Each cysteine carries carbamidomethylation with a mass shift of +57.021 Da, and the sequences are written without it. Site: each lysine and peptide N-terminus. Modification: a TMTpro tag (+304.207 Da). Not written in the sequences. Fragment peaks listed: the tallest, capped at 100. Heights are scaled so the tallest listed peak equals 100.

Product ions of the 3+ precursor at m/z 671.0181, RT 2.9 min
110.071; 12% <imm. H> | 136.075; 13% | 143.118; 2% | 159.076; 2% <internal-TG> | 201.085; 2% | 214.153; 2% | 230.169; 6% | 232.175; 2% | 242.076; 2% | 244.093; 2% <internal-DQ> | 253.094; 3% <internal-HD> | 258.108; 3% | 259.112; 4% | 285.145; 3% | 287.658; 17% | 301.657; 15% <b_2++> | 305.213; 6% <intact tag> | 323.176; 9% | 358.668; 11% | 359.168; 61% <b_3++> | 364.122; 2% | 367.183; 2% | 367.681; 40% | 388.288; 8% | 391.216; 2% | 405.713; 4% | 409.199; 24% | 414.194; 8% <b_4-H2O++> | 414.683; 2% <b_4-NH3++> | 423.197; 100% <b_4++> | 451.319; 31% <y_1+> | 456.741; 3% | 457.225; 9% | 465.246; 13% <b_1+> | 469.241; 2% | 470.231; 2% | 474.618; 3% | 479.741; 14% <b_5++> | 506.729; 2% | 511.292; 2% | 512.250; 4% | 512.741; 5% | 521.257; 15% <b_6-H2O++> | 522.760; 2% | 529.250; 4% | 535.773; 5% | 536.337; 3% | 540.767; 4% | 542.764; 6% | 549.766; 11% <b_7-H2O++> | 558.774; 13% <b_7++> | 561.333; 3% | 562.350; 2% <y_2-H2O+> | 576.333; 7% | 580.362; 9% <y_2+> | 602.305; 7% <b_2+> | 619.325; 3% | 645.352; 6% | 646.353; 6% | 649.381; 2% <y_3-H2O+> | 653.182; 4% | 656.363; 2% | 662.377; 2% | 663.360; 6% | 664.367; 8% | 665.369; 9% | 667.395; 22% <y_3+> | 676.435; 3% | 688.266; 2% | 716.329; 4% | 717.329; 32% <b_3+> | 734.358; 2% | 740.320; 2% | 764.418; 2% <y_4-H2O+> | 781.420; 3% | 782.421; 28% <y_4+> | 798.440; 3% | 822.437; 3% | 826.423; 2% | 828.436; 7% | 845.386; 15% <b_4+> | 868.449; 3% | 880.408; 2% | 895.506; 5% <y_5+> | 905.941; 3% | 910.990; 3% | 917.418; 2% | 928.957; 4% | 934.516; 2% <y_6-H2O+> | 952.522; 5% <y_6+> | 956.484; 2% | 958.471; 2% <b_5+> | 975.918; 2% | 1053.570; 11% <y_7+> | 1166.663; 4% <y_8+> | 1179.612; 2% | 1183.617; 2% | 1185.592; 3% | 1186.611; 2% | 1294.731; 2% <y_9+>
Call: CHDQLTGLDSEK
Assignment confidence: 0.99
Modifications: only the fixed ones
Mass error: -0.6 ppm
Matched intensity: 58%
Backbone bonds with an ion: 11 of 11
Source protein: Kinesin-like protein KIF1C (KIF1C, O43896)
Order taken from the database: none

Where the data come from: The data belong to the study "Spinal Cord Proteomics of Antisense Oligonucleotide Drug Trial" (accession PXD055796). Sample origin: Homo sapiens. Sample conditions: run type: fraction series; material: spinal cord tissue; extract: high-pH reversed-phase peptide fraction; fraction: 58. Digest: trypsin. Fragment spectra were generated by HCD and measured on Orbitrap Astral.